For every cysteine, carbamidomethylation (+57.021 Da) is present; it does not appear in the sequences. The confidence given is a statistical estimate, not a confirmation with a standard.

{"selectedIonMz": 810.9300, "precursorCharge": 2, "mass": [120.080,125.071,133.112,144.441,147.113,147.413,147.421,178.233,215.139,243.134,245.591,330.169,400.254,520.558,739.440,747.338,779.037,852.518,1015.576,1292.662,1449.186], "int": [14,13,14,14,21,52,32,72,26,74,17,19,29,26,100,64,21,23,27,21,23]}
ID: IESFEYLPLEGPVK
Reliability: 99%
Calculated monoisotopic mass: 1619.8447 Da | Precursor error: +0.5 ppm | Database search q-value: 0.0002 | Observed mass: 1619.845 Da
Assignments:
imm. F	120.080
y1	147.113
a2	215.139
b2	243.134
b3	330.169
y4	400.254
y7	739.440
y8	852.518
y9	1015.576

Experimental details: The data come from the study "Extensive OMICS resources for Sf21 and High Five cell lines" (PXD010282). Species listed for the study: Spodoptera frugiperda and Trichoplusia ni. The sample: strain: High Five; material: cells; extract: tryptic peptides, high pH reversed-phase prefractionated; method: MaxQuant Andromeda peak list, HCD FTMS. Enzyme used for proteolysis: trypsin. Processing: isotope clusters collapsed and converted to charge 1; other peaks left as measured.